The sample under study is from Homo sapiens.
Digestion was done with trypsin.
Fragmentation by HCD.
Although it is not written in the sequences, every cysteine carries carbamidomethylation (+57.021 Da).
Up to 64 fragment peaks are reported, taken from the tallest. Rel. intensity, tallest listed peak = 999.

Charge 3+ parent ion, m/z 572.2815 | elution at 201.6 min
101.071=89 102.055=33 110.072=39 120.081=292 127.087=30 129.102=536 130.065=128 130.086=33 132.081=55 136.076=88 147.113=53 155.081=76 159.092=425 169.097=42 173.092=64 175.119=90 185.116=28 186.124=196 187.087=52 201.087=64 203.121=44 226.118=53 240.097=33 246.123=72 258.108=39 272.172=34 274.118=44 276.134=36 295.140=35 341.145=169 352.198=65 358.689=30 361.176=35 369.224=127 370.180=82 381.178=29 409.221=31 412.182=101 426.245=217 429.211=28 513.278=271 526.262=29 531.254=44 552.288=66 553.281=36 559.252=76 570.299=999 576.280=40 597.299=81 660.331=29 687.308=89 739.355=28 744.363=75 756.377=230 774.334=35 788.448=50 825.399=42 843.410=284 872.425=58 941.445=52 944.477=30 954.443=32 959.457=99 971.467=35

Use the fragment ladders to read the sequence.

Neutral precursor mass: 1713.823 Da, from m/z 572.2815 at charge 3+.

y ladder from the C-terminus, baseline water + proton = 19.018:
y1 175.119: +156.101 = R
y2 272.172: +97.053 = P
y3 369.224: +97.052 = P
y4 426.245: +57.021 = G
y5 513.278: +87.033 = S
y6 570.299: +57.021 = G
y7 756.377: +186.078 = W
y8 843.410: +87.033 = S
y9 971.467: +128.057 = Q
The whole peptide (MH+) lies 743.36 above the last y ion, matching an unassigned stretch

b ladder (N-terminus first), start = proton (1.007):
b2 186.124: +185.117 = perhaps G + K (order unknown)
b ion 526.262: +340.138 = an unassigned stretch
b ion 597.299: +71.037 = A
b ion 744.363: +147.064 = F
b ion 872.425: +128.062 = Q
b ion 959.457: +87.032 = S

Together the steps give [185.117][340.138]AFQSWGSGPPR, with each open stretch written as its mass.

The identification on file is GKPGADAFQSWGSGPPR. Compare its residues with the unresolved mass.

The gap of 185.117 is GK, calculated 185.116.
The gap of 340.138 is PGAD, calculated 340.138.
Calculated mass 1713.822 Da; observed 1713.823 Da.

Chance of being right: 99%
Explained peaks:
570.30: y6
159.09: W immonium
120.08: F immonium
843.41: y8
513.28: y5
756.38: y7
426.25: y4
186.12: b2
341.15: internal PGAD
369.22: y3
412.18: internal PGADA
959.46: b10
175.12: y1
101.07: Q immonium
370.18: y7-NH3 2+
597.30: b7
155.08: internal PG
559.25: internal PGADAF
744.36: b8
246.12: internal SW-CO
552.29: y6-H2O
352.20: y3-NH3
872.43: b9
226.12: internal PGA
941.45: b10-H2O
274.12: internal SW
169.10: b2-NH3
825.40: y8-H2O
258.11: internal ADA
276.13: internal FQ
971.47: y9
272.17: y2
954.44: y9-NH3
409.22: y4-NH3
127.09: internal PG-CO
526.26: b6
185.12: y3 2+
739.36: y7-NH3